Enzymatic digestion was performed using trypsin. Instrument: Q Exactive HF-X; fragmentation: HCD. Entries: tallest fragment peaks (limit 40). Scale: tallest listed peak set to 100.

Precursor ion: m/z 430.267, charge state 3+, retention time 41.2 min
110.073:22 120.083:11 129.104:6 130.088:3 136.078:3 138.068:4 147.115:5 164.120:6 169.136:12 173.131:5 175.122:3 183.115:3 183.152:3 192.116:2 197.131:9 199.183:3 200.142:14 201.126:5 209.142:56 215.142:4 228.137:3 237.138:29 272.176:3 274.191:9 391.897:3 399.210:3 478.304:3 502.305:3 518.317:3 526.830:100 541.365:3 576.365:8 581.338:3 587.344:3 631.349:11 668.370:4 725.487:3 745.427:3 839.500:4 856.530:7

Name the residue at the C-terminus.
R, arginine.

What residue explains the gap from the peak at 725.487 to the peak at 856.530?
The separation is 131.043, consistent with methionine (M) at residue mass 131.040.

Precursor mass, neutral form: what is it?
1287.779 Da, where the mass equals 3 times (m/z − 1.00728).

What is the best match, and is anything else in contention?
HVPVMAIIRPR
P(correct): 99%
Lower-ranked matches: none found

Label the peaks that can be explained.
[(526.830, "y9 2+"), (209.142, "a2"), (237.138, "b2"), (110.073, "imm(H)"), (169.136, "VP-CO internal"), (197.131, "VP internal"), (576.365, "y10 2+"), (856.530, "y7"), (839.500, "y7-NH3"), (478.304, "y8 2+"), (175.122, "y1"), (399.210, "PVMA internal"), (272.176, "y2"), (725.487, "y6"), (518.317, "y9-NH3 2+"), (541.365, "y4")]

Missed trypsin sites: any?
It has none.

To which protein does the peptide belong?
PF03932 family protein CutC (cutC, A0AAW9JT84, Carnobacterium maltaromaticum), residues 54 to 64.

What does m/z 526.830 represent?
That peak, m/z 526.830, is y9 2+: the last 9 residues (PVMAIIRPR), charge 2+.

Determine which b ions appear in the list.
b2.